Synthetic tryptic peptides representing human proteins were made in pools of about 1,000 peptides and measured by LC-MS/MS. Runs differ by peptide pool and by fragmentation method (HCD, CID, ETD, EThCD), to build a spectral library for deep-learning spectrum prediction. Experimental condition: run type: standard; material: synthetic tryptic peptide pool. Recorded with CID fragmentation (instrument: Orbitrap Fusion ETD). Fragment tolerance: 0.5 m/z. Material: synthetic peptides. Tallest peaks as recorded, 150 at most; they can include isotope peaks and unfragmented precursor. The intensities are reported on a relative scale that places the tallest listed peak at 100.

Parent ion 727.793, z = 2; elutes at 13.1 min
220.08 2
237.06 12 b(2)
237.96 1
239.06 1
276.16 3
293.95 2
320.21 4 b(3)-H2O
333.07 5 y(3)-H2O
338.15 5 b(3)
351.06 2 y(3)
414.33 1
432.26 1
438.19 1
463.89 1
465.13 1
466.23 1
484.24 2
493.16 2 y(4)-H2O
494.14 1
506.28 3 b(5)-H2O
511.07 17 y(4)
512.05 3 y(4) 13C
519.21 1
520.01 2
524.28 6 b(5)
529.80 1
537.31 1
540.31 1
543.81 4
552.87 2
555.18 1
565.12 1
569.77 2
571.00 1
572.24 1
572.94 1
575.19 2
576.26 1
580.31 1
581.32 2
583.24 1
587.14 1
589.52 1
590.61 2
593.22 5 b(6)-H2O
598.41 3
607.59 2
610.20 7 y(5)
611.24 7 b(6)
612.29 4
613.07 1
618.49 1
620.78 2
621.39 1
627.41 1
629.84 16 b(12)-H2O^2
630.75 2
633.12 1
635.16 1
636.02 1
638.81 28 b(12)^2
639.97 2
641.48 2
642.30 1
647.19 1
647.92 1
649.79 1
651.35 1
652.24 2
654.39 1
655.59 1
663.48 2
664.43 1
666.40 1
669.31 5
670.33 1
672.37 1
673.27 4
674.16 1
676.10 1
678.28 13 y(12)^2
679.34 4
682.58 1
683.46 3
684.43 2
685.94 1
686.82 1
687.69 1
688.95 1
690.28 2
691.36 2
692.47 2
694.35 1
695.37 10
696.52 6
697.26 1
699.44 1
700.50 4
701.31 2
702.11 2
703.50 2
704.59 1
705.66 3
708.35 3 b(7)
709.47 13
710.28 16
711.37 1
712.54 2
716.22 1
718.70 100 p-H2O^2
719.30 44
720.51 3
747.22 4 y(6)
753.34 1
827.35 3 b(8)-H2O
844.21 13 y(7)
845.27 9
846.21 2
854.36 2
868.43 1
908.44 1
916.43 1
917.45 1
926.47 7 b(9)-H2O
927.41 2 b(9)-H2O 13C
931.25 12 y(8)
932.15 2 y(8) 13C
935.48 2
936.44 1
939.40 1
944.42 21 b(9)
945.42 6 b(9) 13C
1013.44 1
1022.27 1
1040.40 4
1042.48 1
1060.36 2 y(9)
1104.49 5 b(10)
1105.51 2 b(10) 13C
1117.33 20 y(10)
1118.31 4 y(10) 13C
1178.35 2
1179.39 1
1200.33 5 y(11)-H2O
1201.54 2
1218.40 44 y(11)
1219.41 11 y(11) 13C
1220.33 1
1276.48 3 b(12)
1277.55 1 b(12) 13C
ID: VHTGESPHVC[Carbamidomethyl]GDC[Carbamidomethyl]
How sure: confident, 99%
Also possible: none close
Chemical formula: C57H87N19O22S2; Calculated mass: 1453.5714 Da; Explained intensity: 60%; Bond coverage: 11 of 12; Order taken from the database: G11-D12